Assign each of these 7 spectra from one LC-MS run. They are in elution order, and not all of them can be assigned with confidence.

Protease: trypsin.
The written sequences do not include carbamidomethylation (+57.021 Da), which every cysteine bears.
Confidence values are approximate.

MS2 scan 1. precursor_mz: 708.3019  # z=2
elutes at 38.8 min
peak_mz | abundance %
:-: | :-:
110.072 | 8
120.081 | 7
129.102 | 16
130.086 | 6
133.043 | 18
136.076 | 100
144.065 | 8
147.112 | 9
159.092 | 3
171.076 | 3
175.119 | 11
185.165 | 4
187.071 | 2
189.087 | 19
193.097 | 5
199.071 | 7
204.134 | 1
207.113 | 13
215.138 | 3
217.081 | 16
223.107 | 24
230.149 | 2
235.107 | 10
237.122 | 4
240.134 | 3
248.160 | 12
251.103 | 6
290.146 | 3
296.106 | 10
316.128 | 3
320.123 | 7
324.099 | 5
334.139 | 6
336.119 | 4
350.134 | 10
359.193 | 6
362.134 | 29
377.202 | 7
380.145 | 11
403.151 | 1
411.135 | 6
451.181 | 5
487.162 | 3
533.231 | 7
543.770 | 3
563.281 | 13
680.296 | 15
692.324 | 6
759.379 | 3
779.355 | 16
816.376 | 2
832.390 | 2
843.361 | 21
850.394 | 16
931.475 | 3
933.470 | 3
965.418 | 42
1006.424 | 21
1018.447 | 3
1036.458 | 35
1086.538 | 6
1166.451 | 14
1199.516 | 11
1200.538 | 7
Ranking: no peptide assigned

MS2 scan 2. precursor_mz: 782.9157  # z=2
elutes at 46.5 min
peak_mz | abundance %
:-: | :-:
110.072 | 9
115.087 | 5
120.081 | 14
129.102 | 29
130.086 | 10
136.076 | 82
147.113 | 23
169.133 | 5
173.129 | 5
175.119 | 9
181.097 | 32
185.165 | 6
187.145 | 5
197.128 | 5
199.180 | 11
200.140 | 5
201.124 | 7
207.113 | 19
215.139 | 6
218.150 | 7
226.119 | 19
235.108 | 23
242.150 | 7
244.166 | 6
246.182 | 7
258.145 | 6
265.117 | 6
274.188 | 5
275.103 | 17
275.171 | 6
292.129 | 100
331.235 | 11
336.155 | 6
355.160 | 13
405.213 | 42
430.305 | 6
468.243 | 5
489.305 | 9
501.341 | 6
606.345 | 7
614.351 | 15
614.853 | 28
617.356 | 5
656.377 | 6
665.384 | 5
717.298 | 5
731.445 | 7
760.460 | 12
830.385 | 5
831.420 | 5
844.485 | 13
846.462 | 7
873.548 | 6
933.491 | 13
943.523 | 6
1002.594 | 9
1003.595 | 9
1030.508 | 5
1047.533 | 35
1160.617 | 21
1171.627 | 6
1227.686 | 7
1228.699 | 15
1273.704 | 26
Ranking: none found

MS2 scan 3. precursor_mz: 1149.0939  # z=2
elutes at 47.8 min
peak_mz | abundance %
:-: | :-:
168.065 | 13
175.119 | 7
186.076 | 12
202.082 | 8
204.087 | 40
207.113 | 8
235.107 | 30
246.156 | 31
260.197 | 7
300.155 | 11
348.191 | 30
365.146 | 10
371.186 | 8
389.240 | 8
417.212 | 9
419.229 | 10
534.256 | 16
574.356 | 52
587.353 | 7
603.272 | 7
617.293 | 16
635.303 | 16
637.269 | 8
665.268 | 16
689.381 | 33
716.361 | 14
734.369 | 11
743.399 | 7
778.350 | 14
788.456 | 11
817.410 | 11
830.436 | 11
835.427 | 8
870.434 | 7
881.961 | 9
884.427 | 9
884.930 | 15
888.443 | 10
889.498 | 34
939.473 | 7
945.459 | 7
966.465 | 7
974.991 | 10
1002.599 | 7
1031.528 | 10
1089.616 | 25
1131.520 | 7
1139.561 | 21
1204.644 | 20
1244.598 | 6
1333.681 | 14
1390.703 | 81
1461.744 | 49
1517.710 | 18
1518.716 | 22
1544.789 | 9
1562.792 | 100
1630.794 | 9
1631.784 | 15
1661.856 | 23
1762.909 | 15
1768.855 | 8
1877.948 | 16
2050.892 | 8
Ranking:
#1 YALADTVTAGEDSITVDGKEIK picked at isotope +1, probability 90%
Ion assignments: y2 260.197, y3 389.240, y5 574.356, y6 689.381, y7 788.456, y8 889.498, y10 1089.616, y11 1204.644, y12 1333.681, y13 1390.703, y14 1461.744, y15 1562.792, y16 1661.856, y17 1762.909, y17++ 881.961, y18 1877.948, y18++ 939.473, y19++ 974.991, y20++ 1031.528, b2 235.107, b3 348.191, b4 419.229, b5 534.256, b6 635.303, b7 734.369, b8 835.427, y15-H2O 1544.789, y19-NH3++ 966.465, b6-H2O 617.293, b7-H2O 716.361, b8-H2O 817.410, b9-H2O 888.443, b10-H2O 945.459, a2 207.113, int(LAD) 300.155

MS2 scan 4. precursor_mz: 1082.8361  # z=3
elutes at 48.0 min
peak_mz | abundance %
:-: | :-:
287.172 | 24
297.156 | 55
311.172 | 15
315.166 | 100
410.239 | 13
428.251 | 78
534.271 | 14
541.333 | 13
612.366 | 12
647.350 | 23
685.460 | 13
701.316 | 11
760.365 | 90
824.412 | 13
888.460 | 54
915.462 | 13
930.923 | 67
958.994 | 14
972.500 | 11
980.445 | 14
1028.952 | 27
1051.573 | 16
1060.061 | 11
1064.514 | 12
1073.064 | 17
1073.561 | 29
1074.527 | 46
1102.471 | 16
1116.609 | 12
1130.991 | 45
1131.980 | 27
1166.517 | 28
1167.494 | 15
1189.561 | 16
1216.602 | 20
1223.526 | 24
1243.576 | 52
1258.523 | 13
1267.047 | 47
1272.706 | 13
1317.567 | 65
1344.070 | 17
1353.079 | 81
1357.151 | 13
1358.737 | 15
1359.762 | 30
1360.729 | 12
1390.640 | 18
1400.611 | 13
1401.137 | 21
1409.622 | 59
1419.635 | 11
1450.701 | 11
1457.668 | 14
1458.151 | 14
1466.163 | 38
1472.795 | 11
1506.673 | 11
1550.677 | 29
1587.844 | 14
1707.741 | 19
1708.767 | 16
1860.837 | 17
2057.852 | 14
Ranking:
#1 NTVIIATSNAGFGYESNSTEDADKPELMDR picked at isotope +1, probability 99%
Ion assignments: y4 534.271, y6 760.365, y7 888.460, y9 1074.527, y10 1189.561, y12 1419.635, y13 1506.673, y15 1707.741, y18++ 1028.952, y19++ 1102.471, y20++ 1130.991, y21++ 1166.517, y22++ 1223.526, y23++ 1267.047, y24++ 1317.567, y25++ 1353.079, y26++ 1409.622, y27++ 1466.163, b3 315.166, b4 428.251, b5 541.333, b6 612.366, b24++ 1243.576, y12-H2O++ 701.316, y23-NH3++ 1258.523, y25-H2O++ 1344.070, y26-H2O++ 1400.611, y26-NH3++ 1401.137, y27-NH3++ 1457.668, b3-H2O 297.156, b4-H2O 410.239, a3 287.172

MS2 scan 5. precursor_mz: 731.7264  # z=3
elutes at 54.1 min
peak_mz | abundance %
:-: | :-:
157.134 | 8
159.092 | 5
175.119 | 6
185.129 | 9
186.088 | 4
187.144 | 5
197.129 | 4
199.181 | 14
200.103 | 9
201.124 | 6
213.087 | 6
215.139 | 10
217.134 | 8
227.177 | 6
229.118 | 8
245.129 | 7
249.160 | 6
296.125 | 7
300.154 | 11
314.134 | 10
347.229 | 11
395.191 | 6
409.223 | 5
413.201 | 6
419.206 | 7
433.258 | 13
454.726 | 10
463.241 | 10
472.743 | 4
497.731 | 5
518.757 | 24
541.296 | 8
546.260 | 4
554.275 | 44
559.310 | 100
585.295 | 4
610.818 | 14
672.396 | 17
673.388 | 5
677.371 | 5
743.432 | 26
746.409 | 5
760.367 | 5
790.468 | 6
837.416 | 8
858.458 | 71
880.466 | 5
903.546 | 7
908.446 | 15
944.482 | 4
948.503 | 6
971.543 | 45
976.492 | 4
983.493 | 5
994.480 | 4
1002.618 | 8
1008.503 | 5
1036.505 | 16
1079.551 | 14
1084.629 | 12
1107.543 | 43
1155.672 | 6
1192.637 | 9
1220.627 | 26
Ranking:
#1 LYRPFCAQALIDAIPDTVK picked at isotope +2, probability 90%
#2 LYRPFCAQALIDAIPESVK picked at isotope +2, probability 5%
Ion assignments, taking the likeliest candidate: y3 347.229, y5 559.310, y6 672.396, y7 743.432, y8 858.458, y9 971.543, y10 1084.629, y11 1155.672, b3 433.258, b3++ 217.134, b6 837.416, b6++ 419.206, b7 908.446, b7++ 454.726, b8 1036.505, b8++ 518.757, b9 1107.543, b9++ 554.275, b10 1220.627, b10++ 610.818, y5-H2O 541.296, a2 249.160, a9 1079.551, a10 1192.637, int(AL-CO) 157.134, int(AL) 185.129, int(LI-CO) 199.181, int(AQ) 200.103, int(TV) 201.124, int(PD) 213.087, int(LI) 227.177, int(ID) 229.118, int(PF) 245.129, int(PDT-H2O) 296.125, int(IDA) 300.154, int(PDT) 314.134, int(PDTV) 413.201

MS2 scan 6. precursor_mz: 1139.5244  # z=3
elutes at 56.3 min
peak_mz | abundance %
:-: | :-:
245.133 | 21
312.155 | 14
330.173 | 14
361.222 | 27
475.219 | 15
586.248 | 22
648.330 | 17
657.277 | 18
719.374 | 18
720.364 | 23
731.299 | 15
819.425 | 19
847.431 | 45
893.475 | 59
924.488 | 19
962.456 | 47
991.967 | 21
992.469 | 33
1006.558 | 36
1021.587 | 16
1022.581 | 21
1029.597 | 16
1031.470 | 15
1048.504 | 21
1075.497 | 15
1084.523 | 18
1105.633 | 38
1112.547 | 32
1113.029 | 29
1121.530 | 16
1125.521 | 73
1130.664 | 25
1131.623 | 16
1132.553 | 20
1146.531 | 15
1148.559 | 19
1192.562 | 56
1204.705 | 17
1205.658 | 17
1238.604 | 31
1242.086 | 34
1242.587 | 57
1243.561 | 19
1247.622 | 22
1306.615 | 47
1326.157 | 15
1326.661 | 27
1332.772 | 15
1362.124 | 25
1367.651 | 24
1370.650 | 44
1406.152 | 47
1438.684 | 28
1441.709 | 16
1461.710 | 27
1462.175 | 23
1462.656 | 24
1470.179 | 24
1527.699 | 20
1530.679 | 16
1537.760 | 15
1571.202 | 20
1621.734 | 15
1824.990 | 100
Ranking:
#1 TATSDQAQEVCGAIRECVAEIYDQATADSVR picked at isotope +2, probability 99%
Ion assignments: y3 361.222, y6 648.330, y7 719.374, y8 847.431, y9 962.456, y10 1125.521, y11 1238.604, y12 1367.651, y13 1438.684, y14 1537.760, y17++ 991.967, y18++ 1048.504, y20++ 1112.547, y21++ 1192.562, y22++ 1242.086, y23++ 1306.615, y24++ 1370.650, y25++ 1406.152, y29++ 1621.734, b10 1031.470, b27++ 1470.179, b28++ 1527.699, b29++ 1571.202, y19-NH3++ 1075.497, y24-NH3++ 1362.124, b6-H2O 586.248, b7-H2O 657.277, y17++ 13C 992.469, y22++ 13C 1242.587

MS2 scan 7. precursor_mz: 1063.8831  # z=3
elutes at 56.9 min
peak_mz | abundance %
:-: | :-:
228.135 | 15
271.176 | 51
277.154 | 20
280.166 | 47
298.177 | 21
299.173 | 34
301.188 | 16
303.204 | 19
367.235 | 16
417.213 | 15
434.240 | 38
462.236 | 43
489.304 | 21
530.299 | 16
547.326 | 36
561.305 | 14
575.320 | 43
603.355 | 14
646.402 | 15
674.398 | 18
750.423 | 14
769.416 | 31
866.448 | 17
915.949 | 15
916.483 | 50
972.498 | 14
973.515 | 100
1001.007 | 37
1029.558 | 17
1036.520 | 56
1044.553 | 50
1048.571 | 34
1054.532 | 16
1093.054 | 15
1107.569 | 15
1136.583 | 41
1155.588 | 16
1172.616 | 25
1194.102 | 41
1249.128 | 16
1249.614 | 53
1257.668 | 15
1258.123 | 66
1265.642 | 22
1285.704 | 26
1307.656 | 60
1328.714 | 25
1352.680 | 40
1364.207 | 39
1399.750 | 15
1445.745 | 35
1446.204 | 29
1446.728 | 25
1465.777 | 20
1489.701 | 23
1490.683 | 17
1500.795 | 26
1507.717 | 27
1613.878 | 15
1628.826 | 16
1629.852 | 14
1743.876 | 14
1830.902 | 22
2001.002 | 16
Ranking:
#1 AGGIYLVQDSIAGLSDYLSGTNKDFSNVGVK picked at isotope +1, probability 99%
Ion assignments: y3 303.204, y6 603.355, y7 750.423, y10 1107.569, y12 1265.642, y13 1352.680, y14 1465.777, y15 1628.826, y16 1743.876, y17 1830.902, y17++ 915.949, y18++ 972.498, y19 2001.002, y19++ 1001.007, y20++ 1036.520, y21++ 1093.054, y22++ 1136.583, y23++ 1194.102, y24++ 1258.123, y25++ 1307.656, y26++ 1364.207, b4 299.173, b5 462.236, b6 575.320, b7 674.398, b15 1445.745, y24-H2O++ 1249.128, y24-NH3++ 1249.614, a4 271.176, a5 434.240, a6 547.326, int(VQ) 228.135, int(IY) 277.154